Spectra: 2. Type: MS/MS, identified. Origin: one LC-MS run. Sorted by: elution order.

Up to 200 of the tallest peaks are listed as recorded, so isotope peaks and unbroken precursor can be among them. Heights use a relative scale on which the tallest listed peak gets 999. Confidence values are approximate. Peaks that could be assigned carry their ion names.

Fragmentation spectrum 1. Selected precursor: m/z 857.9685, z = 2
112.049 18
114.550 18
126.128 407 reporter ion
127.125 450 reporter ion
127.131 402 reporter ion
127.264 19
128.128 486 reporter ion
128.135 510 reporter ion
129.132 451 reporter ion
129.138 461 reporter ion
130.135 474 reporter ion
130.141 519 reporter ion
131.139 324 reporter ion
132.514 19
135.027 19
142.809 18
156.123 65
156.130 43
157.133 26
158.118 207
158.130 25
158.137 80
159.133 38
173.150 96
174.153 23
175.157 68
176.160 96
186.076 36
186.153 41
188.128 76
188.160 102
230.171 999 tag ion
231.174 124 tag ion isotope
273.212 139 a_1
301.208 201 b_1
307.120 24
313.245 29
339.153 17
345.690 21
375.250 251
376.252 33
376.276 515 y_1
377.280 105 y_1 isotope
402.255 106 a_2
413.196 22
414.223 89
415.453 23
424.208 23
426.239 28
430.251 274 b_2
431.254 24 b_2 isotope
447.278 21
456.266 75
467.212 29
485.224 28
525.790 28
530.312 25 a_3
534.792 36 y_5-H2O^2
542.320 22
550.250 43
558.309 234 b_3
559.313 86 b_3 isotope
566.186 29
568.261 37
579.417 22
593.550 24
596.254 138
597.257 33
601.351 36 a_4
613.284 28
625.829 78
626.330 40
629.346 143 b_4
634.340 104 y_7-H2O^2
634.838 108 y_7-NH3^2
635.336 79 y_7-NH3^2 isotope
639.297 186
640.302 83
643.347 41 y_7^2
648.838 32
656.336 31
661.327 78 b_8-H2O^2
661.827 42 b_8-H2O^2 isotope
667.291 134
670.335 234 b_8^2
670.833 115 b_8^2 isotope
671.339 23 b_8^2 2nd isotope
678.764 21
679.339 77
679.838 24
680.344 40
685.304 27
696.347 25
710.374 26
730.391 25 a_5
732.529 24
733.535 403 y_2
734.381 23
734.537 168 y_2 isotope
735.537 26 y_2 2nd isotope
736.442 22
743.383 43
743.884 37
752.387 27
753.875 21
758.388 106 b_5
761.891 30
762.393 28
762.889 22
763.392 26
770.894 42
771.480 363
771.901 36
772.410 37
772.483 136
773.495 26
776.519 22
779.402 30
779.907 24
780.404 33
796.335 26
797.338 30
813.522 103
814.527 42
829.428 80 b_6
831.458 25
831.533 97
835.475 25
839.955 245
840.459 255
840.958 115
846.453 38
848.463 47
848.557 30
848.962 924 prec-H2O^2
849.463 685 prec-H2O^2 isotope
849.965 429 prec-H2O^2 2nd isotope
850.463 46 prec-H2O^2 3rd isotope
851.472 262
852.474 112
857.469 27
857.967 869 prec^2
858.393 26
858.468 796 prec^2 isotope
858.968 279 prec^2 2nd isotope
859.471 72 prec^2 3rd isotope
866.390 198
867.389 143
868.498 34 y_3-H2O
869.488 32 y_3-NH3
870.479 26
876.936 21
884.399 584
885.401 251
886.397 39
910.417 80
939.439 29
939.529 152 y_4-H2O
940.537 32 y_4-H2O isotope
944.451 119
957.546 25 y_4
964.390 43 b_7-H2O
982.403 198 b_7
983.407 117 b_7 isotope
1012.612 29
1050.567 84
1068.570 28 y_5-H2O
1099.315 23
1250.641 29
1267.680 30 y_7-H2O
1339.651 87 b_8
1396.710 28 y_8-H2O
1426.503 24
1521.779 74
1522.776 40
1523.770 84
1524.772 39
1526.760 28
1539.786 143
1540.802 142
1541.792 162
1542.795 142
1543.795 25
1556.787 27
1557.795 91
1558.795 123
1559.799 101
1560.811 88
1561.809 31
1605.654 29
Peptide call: [TMT6plex]-AEQAEADK[TMT6plex]K[TMT6plex] with a calcium ion in place of two protons (+37.947 Da); the site is not settled - 0.90

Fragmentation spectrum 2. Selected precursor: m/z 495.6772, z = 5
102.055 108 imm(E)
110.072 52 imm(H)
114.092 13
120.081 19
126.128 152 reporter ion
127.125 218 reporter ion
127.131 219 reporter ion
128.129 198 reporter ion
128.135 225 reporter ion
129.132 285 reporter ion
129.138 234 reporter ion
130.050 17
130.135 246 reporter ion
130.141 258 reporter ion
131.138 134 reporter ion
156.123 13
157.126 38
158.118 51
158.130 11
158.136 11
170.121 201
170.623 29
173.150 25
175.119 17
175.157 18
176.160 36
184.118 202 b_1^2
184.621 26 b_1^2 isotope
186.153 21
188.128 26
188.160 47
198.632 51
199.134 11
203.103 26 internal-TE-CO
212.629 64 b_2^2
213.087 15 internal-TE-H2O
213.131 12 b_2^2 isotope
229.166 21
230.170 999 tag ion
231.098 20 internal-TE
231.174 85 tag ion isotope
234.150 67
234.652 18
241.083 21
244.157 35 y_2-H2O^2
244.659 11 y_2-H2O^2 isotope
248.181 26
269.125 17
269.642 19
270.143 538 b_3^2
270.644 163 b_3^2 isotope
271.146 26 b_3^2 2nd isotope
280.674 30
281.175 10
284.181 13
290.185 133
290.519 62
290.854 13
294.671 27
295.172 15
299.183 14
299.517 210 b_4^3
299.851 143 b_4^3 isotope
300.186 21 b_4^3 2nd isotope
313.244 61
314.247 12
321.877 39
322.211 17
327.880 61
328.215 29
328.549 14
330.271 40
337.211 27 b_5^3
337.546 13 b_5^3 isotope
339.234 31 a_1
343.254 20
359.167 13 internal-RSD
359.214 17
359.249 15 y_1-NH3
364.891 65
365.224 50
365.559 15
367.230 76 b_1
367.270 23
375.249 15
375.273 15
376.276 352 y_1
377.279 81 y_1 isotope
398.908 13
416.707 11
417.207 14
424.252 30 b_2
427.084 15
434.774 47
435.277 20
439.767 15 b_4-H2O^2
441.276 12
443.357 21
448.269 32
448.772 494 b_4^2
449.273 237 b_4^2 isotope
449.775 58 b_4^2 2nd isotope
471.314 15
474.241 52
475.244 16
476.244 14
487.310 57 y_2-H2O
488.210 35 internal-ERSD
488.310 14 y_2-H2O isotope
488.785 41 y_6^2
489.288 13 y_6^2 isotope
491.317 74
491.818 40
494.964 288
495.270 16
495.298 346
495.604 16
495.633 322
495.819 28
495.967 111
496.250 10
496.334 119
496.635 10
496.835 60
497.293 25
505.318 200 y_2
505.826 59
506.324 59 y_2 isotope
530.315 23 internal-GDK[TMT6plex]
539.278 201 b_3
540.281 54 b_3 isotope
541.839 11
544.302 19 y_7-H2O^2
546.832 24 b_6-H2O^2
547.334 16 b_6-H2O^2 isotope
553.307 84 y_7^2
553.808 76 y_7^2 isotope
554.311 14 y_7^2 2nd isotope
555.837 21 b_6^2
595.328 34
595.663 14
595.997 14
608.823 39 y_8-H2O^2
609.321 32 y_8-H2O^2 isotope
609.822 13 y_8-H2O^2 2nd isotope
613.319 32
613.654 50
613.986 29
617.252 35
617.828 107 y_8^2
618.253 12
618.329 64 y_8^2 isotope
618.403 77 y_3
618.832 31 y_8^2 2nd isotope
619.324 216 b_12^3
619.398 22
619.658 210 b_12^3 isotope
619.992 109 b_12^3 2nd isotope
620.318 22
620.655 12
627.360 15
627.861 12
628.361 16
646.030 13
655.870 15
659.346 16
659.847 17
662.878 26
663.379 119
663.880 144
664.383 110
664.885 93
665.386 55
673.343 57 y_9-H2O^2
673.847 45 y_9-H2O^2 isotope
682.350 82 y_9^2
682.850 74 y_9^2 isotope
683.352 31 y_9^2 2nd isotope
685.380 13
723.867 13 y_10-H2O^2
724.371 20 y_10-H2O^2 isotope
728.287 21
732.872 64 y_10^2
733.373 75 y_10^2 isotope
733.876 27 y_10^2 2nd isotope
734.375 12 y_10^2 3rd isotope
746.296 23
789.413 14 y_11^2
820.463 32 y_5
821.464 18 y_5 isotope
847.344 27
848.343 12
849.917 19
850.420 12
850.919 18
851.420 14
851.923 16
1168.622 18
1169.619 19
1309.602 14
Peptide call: [TMT6plex]-HGDK[TMT6plex]LTEEERSDLEK[TMT6plex] at M+1 - 0.99
Calculated monoisotopic mass: 2472.3429 Da | Bond coverage: 13 of 14 | Protein: Dystonin (Dst, Q91ZU6) | Order not shown by the fragments: S11-D12

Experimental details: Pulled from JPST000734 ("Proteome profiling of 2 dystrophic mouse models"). The sample was sourced from Mus musculus. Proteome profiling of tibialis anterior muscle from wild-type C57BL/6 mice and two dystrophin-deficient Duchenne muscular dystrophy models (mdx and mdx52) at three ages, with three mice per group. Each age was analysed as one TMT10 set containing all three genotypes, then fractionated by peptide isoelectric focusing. Sample conditions: strain: C57BL/6 background; material: tibialis anterior muscle; health: mixed: healthy and Duchenne muscular dystrophy models; time: 16 weeks of age; multiplexed genotypes: wild type, mdx, mdx52 (3 mice each); fraction: IEF fraction 63. enzyme=trypsin. Instrument: Q Exactive, HCD.